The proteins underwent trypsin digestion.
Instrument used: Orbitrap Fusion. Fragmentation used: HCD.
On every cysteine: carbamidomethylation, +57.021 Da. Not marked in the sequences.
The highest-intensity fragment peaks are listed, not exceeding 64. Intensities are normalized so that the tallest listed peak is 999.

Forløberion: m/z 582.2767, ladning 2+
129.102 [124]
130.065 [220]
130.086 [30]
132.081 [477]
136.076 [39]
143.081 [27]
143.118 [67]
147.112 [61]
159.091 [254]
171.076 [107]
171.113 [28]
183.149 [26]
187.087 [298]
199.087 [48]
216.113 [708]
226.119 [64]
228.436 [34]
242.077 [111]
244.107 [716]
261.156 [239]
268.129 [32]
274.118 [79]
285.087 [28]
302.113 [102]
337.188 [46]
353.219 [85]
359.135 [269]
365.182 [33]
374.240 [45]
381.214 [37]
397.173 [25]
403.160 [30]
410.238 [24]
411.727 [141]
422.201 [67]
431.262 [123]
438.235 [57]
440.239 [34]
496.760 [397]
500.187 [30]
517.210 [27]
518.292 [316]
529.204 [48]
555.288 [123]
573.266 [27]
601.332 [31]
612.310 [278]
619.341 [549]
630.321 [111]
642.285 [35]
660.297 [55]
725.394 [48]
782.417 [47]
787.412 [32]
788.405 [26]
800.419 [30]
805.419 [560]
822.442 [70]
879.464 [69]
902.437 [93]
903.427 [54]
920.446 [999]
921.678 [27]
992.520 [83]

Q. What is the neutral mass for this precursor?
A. 1162.539 Da, i.e. (m/z − 1.00728) × 2.

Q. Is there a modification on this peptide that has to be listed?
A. The answer is no.

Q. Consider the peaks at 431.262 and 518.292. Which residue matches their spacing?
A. Gap of 87.030 observed, consistent with residue mass 87.032 for serine (S).

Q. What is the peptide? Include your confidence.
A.
- GWDWTSGINK [high, 99%]

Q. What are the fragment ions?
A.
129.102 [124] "y1-H2O"
130.065 [220] "unknown"
130.086 [30] "y1-NH3"
132.081 [477] "unknown"
136.076 [39] "unknown"
143.081 [27] "unknown"
143.118 [67] "int(GI-CO)"
147.112 [61] "y1"
159.091 [254] "imm(W)"
171.076 [107] "unknown"
171.113 [28] "int(GI)"
183.149 [26] "unknown"
187.087 [298] "unknown"
199.087 [48] "unknown"
216.113 [708] "a2"
226.119 [64] "unknown"
228.436 [34] "unknown"
242.077 [111] "unknown"
244.107 [716] "b2"
261.156 [239] "y2"
268.129 [32] "unknown"
274.118 [79] "int(WD-CO)"
285.087 [28] "unknown"
302.113 [102] "int(WD)"
337.188 [46] "unknown"
353.219 [85] "unknown"
359.135 [269] "b3"
365.182 [33] "unknown"
374.240 [45] "y3"
381.214 [37] "unknown"
397.173 [25] "unknown"
403.160 [30] "int(DWT)"
410.238 [24] "unknown"
411.727 [141] "unknown"
422.201 [67] "unknown"
431.262 [123] "y4"
438.235 [57] "unknown"
440.239 [34] "unknown"
496.760 [397] "unknown"
500.187 [30] "unknown"
517.210 [27] "unknown"
518.292 [316] "y5"
529.204 [48] "unknown"
555.288 [123] "unknown"
573.266 [27] "unknown"
601.332 [31] "y6-H2O"
612.310 [278] "unknown"
619.341 [549] "y6"
630.321 [111] "unknown"
642.285 [35] "unknown"
660.297 [55] "unknown"
725.394 [48] "unknown"
782.417 [47] "unknown"
787.412 [32] "y7-H2O"
788.405 [26] "unknown"
800.419 [30] "unknown"
805.419 [560] "y7"
822.442 [70] "unknown"
879.464 [69] "unknown"
902.437 [93] "y8-H2O"
903.427 [54] "y8-NH3"
920.446 [999] "y8"
921.678 [27] "unknown"
992.520 [83] "unknown"

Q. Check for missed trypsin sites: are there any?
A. None were missed.